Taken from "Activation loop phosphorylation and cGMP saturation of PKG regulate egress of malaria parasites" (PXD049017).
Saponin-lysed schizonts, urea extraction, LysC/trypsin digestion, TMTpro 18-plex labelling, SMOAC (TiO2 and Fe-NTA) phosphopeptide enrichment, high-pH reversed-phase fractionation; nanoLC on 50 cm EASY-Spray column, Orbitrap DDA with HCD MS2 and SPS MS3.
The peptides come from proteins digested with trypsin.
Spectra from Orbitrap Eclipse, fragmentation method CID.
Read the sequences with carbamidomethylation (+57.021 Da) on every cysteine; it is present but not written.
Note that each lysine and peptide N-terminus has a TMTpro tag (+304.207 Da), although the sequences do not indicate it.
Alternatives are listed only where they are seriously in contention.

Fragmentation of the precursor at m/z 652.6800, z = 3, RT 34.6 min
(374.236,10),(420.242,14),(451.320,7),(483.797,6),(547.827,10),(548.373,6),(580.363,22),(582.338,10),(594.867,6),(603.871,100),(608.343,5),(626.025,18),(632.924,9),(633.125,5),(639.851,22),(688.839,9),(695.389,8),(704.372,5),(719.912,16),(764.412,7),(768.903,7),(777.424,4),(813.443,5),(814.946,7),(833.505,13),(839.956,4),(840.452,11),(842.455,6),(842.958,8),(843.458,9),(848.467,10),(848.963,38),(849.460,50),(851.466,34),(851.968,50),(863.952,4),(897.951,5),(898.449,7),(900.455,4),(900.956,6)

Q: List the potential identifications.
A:
1. DKNQS[Phospho]DEK - firm

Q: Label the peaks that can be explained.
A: b6-H3PO4(2+) (639.851); y2 (580.363); y7-H3PO4(2+) (719.912); b1 (420.242); b5-H3PO4(2+) (582.338); b4(2+) (547.827); b6(2+) (688.839); y3 (695.389); y1 (451.320); y7(2+) (768.903); y4-H3PO4 (764.412); b3(2+) (483.797); b7-H3PO4(2+) (704.372)

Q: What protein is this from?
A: Atypical protein kinase, ABC-1 family, putative (PF3D7_1414500, A0A144A1E4), residues 957 to 964.